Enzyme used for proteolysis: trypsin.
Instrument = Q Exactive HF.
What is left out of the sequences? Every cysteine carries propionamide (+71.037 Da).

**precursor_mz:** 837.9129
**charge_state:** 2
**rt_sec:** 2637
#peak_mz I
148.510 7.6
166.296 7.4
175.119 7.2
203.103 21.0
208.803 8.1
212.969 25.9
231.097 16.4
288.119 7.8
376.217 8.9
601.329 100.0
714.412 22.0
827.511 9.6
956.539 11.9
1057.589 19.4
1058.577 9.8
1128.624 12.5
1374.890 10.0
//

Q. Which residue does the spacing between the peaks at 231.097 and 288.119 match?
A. A gap of 57.022 fits glycine (G), residue mass 57.021.

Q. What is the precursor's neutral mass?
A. 1673.811 Da = 2 × (m/z − 1.00728).

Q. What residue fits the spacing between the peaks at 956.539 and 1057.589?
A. Gap 101.050: threonine (T), residue mass 101.048.

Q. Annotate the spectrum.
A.
m/z 376.217: y3 +TQK
m/z 601.329: y5 +PQ
m/z 714.412: y6 +L
m/z 956.539: y8 +EL
m/z 1057.589: y9 +T
m/z 1128.624: y10 +A
m/z 231.097: b2 +TE
m/z 288.119: b3 +G
m/z 203.103: a2

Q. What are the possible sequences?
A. TEGDGSATELLPQTQK
Confidence in the match: 0.99
Lower-ranked matches: none in contention